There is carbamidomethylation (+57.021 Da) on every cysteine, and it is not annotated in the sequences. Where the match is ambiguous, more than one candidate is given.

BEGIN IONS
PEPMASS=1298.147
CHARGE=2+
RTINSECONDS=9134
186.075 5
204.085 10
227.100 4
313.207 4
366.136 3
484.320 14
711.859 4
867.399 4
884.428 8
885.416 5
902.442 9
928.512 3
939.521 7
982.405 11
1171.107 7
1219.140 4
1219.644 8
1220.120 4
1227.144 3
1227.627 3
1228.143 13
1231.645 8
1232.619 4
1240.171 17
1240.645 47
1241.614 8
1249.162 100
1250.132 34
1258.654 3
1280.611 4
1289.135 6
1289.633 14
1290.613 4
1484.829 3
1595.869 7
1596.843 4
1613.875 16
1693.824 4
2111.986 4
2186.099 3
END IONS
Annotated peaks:
ion	m/z
y4	484.32
y9	939.52
y14	1484.83
y15	1613.88
y23++	1220.12
b2	313.21
b9	982.41
b20	2111.99
y15-H2O	1595.87
y15-NH3	1596.84
y23-H3PO4++	1171.11
b9-H3PO4	884.43
b12-H3PO4	1227.63
p-H3PO4++	1249.16
p-H2O++	1289.14
p-NH3++	1289.63
int EP	227.10
Top hit: RRGS[Phospho]SGSVDETLFALPAASEPVIR - 30%; RRGSSGS[Phospho]VDETLFALPAASEPVIR - 30%; RRGSS[Phospho]GSVDETLFALPAASEPVIR - 30%
Positional isomers that this scan does not fully resolve.
Protein: Reticulon (RTN4, F6UZQ6)
Protein positions: 178-201
Taxon: Macaca mulatta

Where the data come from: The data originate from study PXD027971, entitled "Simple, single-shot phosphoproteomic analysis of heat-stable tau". Organisms in this study: Macaca mulatta and Rattus norvegicus. Experimental condition: material: dorsolateral prefrontal cortex; time: 28.6 years of age; age group: aged; extract: heat-stable fraction, TiO2 phosphopeptide enrichment. Enzyme used for proteolysis: trypsin. Spectra from Q Exactive.